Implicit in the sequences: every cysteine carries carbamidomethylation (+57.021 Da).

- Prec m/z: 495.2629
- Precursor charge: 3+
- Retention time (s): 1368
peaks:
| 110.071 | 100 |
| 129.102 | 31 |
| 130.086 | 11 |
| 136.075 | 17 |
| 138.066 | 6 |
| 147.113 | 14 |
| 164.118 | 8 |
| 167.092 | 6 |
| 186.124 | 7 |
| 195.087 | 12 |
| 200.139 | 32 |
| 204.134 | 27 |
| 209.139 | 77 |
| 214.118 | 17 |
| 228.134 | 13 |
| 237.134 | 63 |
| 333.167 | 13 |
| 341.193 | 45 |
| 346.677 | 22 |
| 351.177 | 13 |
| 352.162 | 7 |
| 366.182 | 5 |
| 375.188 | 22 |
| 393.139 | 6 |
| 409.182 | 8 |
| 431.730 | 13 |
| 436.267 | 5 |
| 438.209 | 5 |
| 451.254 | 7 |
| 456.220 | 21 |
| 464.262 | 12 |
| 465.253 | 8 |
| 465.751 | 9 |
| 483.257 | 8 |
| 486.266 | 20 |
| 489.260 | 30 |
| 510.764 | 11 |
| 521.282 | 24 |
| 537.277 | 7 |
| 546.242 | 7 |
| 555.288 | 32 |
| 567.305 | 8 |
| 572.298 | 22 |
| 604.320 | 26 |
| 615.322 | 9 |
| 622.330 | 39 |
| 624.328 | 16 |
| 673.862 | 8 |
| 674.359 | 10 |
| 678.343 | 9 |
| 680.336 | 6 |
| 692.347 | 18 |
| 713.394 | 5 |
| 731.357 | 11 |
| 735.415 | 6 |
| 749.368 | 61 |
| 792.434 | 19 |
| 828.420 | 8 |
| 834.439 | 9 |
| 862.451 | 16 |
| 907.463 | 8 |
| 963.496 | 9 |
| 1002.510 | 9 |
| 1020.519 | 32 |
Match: HVNIGTIGHVDHGK
Probability: 99%
Molecular formula: C64H102N22O19
Theoretical neutral mass: 1482.7692 Da
Source protein: Elongation factor Tu (tuf, A0A2G9IHV0)
Species: Prevotella intermedia
Cleavage: one end was not made by the enzyme
Order not fixed by the main ion series: none
Ions assigned: 110.071 [imm. H] | 129.102 [y1-H2O] | 130.086 [y1-NH3] | 147.113 [y1] | 167.092 [internal-GH-CO] | 186.124 [y2-H2O] | 195.087 [internal-GH] | 200.139 [internal-NI-CO] | 204.134 [y2] | 209.139 [a2] | 214.118 [internal-VN] | 228.134 [internal-NI] | 237.134 [b2] | 333.167 [b3-H2O] | 341.193 [y3] | 346.677 [y6^2+] | 351.177 [b3] | 352.162 [internal-HVD] | 366.182 [y7-H2O^2+] | 375.188 [y7^2+] | 409.182 [internal-GHVD] | 431.730 [y8^2+] | 436.267 [a4] | 438.209 [y4-H2O] | 456.220 [y4] | 464.262 [b4] | 465.253 [b9^2+] | 465.751 [b9^2+ 13C] | 489.260 [p-H2O^3+] | 510.764 [y10^2+] | 521.282 [b5] | 537.277 [y5-H2O] | 555.288 [y5] | 567.305 [y11^2+] | 572.298 [b11^2+] | 604.320 [b6-H2O] | 615.322 [y12-H2O^2+] | 622.330 [b6] | 624.328 [y12^2+] | 673.862 [y13^2+] | 674.359 [y13^2+ 13C] | 692.347 [y6] | 731.357 [y7-H2O] | 735.415 [b7] | 749.368 [y7] | 792.434 [b8] | 862.451 [y8] | 963.496 [y9] | 1002.510 [y10-H2O] | 1020.519 [y10]

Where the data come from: Sample organism: Prevotella intermedia ATCC 25611 = DSM 20706. Sample conditions: strain: ATCC 25611. Enzyme: trypsin. The instrument used was Orbitrap Fusion Lumos.